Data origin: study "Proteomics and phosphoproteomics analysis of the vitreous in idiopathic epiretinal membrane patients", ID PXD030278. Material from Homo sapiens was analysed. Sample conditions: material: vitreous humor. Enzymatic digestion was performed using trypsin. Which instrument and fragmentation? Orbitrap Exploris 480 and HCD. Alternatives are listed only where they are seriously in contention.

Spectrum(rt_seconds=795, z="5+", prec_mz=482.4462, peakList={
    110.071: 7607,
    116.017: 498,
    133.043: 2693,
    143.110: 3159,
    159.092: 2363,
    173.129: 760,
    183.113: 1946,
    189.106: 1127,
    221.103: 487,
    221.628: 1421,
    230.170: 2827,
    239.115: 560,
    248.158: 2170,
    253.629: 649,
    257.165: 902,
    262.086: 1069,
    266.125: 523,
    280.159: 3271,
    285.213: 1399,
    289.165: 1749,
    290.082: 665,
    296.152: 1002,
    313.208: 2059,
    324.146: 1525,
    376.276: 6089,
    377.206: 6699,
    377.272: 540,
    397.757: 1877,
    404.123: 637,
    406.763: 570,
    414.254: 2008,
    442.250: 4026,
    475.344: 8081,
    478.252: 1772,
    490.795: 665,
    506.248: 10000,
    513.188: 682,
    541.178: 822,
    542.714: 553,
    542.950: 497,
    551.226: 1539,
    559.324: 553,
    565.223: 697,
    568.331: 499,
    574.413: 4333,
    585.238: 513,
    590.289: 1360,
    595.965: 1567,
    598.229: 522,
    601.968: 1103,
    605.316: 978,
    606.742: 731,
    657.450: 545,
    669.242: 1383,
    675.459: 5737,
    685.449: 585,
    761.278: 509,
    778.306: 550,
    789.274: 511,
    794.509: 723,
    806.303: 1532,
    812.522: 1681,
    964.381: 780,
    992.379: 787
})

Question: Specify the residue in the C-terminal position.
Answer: K = lysine.

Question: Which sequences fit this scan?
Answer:
* (tmt)-M(ox)EVC(cam)ENHQHWHTVVK(tmt) [very strong, 99%]

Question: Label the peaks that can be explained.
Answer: 110.071: immonium H; 133.043: immonium C(cam); 159.092: immonium W; 221.103: int HT-H2O; 230.170: tag ion; 239.115: int HT; 262.086: int C(cam)E-CO; 266.125: int HQ; 290.082: int C(cam)E; 296.152: int HW-CO; 324.146: int HW; 376.276: y1; 377.206: b1; 397.757: y5-H2O++; 404.123: int C(cam)EN; 406.763: y5++; 442.250: b2-CH4SO; 475.344: y2; 478.252: a2; 490.795: y6-H2O++; 506.248: b2; 559.324: y7-H2O++; 568.331: y7++; 574.413: y3; 601.968: y12+++; 605.316: b3; 657.450: y4-H2O; 675.459: y4; 794.509: y5-H2O; 812.522: y5